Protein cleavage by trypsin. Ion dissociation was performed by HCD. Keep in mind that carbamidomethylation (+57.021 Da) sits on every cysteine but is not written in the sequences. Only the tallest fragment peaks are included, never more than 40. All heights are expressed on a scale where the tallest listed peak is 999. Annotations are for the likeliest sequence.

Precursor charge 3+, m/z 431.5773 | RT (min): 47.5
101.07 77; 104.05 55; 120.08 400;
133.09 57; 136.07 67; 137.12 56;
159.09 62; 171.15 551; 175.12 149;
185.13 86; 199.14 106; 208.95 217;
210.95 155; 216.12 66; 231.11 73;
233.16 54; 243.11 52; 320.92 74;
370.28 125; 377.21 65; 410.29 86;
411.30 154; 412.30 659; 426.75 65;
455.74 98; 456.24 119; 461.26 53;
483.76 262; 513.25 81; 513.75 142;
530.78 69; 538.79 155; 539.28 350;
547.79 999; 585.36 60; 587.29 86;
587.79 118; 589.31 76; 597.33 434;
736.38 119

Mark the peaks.
  547.79 y8++
  171.15 a2
  597.33 y9++
  120.08 imm F
  539.28 y8-NH3++
  483.76 y7++
  175.12 y1
  736.38 y5-NH3
  199.14 b2
  101.07 imm Q
  377.21 y5++
  426.75 y6++
  461.26 y3-NH3
  243.11 int(QN)

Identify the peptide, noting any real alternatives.
VVQNVFQFRR, 99%

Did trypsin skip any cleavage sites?
n = 1; after R9.